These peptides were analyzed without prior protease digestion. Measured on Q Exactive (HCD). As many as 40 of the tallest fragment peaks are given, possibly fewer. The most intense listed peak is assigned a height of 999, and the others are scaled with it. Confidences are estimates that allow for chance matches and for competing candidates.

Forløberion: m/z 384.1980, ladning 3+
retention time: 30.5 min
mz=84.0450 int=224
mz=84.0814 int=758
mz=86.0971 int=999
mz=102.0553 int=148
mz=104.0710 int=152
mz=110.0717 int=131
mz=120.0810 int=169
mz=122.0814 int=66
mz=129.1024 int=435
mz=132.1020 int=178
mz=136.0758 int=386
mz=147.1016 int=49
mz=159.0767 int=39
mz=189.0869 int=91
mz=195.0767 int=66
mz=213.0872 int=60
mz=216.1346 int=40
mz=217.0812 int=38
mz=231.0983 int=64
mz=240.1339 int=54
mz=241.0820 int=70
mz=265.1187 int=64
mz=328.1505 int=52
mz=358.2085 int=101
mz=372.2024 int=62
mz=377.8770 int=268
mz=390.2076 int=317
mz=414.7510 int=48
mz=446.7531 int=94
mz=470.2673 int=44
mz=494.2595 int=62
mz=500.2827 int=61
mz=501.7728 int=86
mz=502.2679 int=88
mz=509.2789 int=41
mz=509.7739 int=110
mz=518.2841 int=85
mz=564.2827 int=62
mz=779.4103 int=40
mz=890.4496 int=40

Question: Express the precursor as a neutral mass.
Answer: The value is 1149.572 Da, the product of (m/z − 1.00728) and 3.

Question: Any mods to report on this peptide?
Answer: Yes, the peptide is modified: oxidation on M6.

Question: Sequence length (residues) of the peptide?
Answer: A total of 9 residues.

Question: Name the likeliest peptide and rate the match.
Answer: EEISKM[Oxidation]REL 0.99

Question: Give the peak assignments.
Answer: 86.0971 [immonium L/I] | 84.0814 [immonium K-NH3] | 390.2076 [y6²⁺] | 84.0450 [immonium E-H2O] | 132.1020 [y1] | 102.0553 [a1] | 358.2085 [y6-CH4SO²⁺] | 446.7531 [y7²⁺] | 502.2679 [y8-H2O²⁺] | 241.0820 [b2-H2O] | 231.0983 [a2] | 564.2827 [y4] | 500.2827 [y4-CH4SO] | 414.7510 [y7-CH4SO²⁺] | 779.4103 [y6] | 890.4496 [b7]

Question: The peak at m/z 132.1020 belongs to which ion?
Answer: That's y1 at m/z 132.1020, in other words the last residue (L), charge 1+.

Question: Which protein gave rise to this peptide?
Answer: Stress-70 protein, mitochondrial (HSPA9, P38646), residues 613 to 621.